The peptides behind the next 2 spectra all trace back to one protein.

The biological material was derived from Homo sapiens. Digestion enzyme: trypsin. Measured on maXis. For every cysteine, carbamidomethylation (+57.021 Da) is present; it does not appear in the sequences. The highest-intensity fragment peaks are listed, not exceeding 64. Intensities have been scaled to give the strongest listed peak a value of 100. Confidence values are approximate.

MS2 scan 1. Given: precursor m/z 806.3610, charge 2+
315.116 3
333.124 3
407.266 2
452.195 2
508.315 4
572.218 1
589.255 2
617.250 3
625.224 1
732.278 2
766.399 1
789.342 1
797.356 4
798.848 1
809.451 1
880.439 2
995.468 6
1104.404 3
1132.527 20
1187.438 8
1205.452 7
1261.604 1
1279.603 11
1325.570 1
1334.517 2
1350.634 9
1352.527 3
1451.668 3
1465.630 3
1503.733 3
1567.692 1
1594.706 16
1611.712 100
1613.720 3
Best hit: CTAFHDNEETFLK [very high]
Peaks accounted for: p at 1611.712, y9 at 1132.527, y10 at 1279.603, y11 at 1350.634, b10-H2O at 1187.438, b10 at 1205.452, y8 at 995.468, y4 at 508.315, p-H2O^2+ at 797.356, b3 at 333.124, b11 at 1352.527, b5 at 617.250, b9 at 1104.404, y12 at 1451.668, b3-H2O at 315.116, a5 at 589.255, y7 at 880.439, b6 at 732.278, b11-H2O at 1334.517, y3 at 407.266, y6 at 766.399

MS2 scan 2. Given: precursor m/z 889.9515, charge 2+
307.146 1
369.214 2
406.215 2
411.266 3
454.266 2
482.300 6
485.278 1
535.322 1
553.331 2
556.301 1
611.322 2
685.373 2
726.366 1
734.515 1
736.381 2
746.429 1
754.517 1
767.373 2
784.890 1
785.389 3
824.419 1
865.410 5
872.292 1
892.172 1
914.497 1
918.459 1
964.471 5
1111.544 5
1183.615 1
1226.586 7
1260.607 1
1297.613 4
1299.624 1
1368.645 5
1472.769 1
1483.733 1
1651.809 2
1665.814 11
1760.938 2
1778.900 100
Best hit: LPSLAADFVESKDVCK [very high]
Peaks accounted for: p at 1778.900, y15 at 1665.814, y10 at 1226.586, b5 at 482.300, y9 at 1111.544, y8 at 964.471, y12 at 1368.645, y7 at 865.410, y11 at 1297.613, b4 at 411.266, y3 at 406.215, int(PSLA) at 369.214, b6 at 553.331, y2 at 307.146, b14 at 1472.769, y14^2+ at 784.890, b9 at 914.497, y15-H2O^2+ at 824.419, b6-H2O at 535.322

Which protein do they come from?
Albumin (ALB, P02768).

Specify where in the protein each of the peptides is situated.
CTAFHDNEETFLK (148-160), LPSLAADFVESKDVCK (326-341).

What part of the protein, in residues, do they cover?
5% coverage, from 29 of 609 residues.